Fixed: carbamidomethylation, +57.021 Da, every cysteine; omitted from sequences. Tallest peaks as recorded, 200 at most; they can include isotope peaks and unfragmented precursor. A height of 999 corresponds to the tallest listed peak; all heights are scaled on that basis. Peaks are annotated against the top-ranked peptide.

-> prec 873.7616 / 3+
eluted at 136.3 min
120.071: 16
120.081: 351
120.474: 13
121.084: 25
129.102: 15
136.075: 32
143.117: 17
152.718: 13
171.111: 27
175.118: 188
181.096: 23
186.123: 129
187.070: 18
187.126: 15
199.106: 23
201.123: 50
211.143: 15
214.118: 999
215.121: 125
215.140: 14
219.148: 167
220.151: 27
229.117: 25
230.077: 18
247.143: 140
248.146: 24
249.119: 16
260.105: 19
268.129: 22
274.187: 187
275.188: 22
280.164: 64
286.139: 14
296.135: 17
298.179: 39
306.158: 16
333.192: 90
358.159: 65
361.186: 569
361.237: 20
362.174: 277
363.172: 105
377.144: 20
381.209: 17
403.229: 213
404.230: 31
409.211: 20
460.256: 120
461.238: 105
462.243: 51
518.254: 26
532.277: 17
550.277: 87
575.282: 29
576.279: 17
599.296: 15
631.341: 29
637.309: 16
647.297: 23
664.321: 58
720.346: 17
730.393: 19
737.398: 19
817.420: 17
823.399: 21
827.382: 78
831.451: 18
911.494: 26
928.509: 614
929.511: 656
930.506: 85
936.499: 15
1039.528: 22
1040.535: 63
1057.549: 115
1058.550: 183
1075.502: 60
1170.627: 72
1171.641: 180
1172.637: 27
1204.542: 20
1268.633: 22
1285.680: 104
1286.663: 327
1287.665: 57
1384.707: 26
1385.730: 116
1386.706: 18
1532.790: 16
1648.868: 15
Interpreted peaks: {"120.081": "imm. F", "121.084": "imm. F isotope", "136.075": "imm. Y", "175.118": "y1", "306.158": "y2", "550.277": "y4", "647.297": "y5-NH3", "664.321": "y5", "827.382": "y6", "1075.502": "y8", "1204.542": "y9", "1268.633": "b13-H2O", "1286.663": "b13", "1287.665": "b13 isotope"}
Likeliest peptide: YGIGEPTVPSTIAEEFTYNPFMR
P(correct): 90%
Alternative assignments: -
Modified residues: none; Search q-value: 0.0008; Taxon: Felis catus; Precursor neutral mass: 2618.263 Da; Residues the ladder does not order: Y1-A13, F16-T17, P20-F21

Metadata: The sample comes from Felis catus. Tissue homogenized in 8 M urea, reduced (TCEP), alkylated (iodoacetamide), trypsin digested, C18 cleaned; nanoLC DDA on Q Exactive HF, mostly 4 h gradients, three replicate runs per tissue. Sample details: material: brain tissue; health: healthy. Proteins were proteolysed with trypsin. Measured on Q Exactive HF (HCD).